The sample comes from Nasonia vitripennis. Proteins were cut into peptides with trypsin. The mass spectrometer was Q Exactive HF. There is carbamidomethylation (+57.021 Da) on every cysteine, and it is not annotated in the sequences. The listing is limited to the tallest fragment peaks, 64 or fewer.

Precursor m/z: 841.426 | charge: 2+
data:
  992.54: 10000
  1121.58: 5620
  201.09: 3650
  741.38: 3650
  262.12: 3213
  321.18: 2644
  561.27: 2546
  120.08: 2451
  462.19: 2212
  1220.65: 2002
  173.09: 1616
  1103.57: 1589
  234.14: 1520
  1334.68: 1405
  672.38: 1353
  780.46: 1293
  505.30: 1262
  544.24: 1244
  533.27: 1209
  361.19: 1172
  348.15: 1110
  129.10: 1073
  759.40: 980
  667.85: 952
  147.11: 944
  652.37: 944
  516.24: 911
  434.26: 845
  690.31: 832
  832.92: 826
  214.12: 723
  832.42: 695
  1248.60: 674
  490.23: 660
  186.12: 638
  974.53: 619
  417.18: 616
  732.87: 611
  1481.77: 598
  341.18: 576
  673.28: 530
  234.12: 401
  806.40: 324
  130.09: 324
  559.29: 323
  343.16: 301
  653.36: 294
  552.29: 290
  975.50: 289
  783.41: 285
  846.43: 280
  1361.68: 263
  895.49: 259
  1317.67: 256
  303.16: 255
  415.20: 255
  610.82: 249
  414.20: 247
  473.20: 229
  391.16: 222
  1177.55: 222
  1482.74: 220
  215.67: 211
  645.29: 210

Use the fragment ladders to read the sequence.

Since the precursor at m/z 841.426 has charge 2+, its neutral mass is 1680.837 Da.

The y ions, taken from the C-terminus, build up from water plus a proton (19.018):
y1 147.11: +128.09 = K
y2 234.14: +87.03 = S
y3 321.18: +87.04 = S
y4 434.26: +113.08 = L/I
y5 505.30: +71.04 = A
y6 652.37: +147.07 = F
y7 780.46: +128.09 = K
y8 895.49: +115.03 = D
y9 992.54: +97.05 = P
y10 1121.58: +129.04 = E
y11 1220.65: +99.07 = V
y12 1334.68: +114.03 = N
Between the last y ion and the whole peptide (MH+): 347.16 = residues left unassigned

For the b series, read from the N-terminus and start from a proton (1.007):
b2 201.09: +200.08 = a gap that fits A + E (order open)
b3 348.15: +147.06 = F
b4 462.19: +114.04 = N
b5 561.27: +99.08 = V
b6 690.31: +129.04 = E
b? 1177.55: +487.24 = residues left unassigned
b? 1248.60: +71.05 = A
b? 1361.68: +113.08 = L/I
What remains between the final b ion and the whole peptide (MH+, less water)? 302.15 = residues left unassigned

These steps get as far as [gap 200.08]FNVEPDKFALSSK, leaving the gaps open. Each L may be isoleucine.

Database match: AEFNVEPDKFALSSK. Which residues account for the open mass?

The gap of 200.08 is AE, calculated 200.080.
Total: 1680.836 Da calculated, 1680.837 Da from the precursor.

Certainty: high, 99%
Assigned peaks: {"y1+": 147.11, "y2+": 234.14, "y3+": 321.18, "y4+": 434.26, "y5+": 505.30, "y6+": 652.37, "y7+": 780.46, "y8+": 895.49, "y9+": 992.54, "y10+": 1121.58, "y11+": 1220.65, "y11++": 610.82, "y12+": 1334.68, "y12++": 667.85, "y13+": 1481.77, "y13++": 741.38, "b2+": 201.09, "b3+": 348.15, "b4+": 462.19, "b5+": 561.27, "b6+": 690.31, "b10+": 1177.55, "b11+": 1248.60, "b12+": 1361.68, "y1-H2O+": 129.10, "y1-NH3+": 130.09, "y3-H2O+": 303.16, "y9-H2O+": 974.53, "y9-NH3+": 975.50, "y10-H2O+": 1103.57, "y10-H2O++": 552.29, "y12-NH3+": 1317.67, "y13-NH3++": 732.87, "b5-NH3+": 544.24, "b6-NH3+": 673.28, "a2+": 173.09, "a5+": 533.27, "prec-H2O++": 832.42, "prec-NH3++": 832.92, "internal NV-CO": 186.12, "internal NV": 214.12, "internal FN-CO": 234.12, "internal FN": 262.12, "internal PDK": 341.18, "internal NVE": 343.16, "internal FNV": 361.19, "internal EFN": 391.16, "internal EFNV": 490.23, "internal PDKFA": 559.29, "imm F": 120.08}